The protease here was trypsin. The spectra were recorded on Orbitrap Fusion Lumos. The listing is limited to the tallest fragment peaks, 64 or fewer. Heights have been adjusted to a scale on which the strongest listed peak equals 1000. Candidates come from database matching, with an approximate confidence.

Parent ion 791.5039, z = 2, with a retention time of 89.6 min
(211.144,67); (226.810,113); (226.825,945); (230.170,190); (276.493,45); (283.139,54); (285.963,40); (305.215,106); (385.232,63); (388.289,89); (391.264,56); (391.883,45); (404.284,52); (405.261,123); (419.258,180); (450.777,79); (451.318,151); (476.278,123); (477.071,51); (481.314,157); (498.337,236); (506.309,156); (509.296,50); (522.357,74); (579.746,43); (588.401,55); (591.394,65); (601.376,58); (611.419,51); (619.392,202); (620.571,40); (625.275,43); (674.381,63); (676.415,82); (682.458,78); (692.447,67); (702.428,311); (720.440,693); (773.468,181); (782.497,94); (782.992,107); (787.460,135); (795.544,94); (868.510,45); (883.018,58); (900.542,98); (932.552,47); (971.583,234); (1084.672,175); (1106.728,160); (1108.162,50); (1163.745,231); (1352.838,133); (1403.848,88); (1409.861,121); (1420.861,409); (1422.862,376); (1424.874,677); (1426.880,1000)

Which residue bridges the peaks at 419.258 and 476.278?
Here the gap is 57.020, a match for glycine (G) with its residue mass of 57.021.

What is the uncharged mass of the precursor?
Take the m/z, subtract 1.00728, multiply what remains by 2, and you get 1580.993 Da.

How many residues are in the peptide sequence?
12 amino acid residues.

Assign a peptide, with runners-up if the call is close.
(tmtpro)-NGPTLLAIPLLR
How sure: confident, 99%
Close rivals: none

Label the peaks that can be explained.
498.34 = y4, 971.58 = b7, 1163.75 = y11, 419.26 = b1, 1084.67 = b8, 1106.73 = y10, 481.31 = y4-NH3, 787.46 = b5, 476.28 = b2, 782.99 = parent-NH3++, 305.22 = tag ion, 900.54 = b6, 782.50 = parent-H2O++, 795.54 = y7, 682.46 = y6, 674.38 = b4, 391.26 = a1, 611.42 = y5

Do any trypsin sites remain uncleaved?
No missed cleavages.

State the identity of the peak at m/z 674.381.
That's b4 at m/z 674.381, in other words the first 4 residues (NGPT), charge 1+.

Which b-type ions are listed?
b1, b2, b4, b5, b6, b7 and b8.

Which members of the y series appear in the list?
y4, y5, y6, y7, y10 and y11.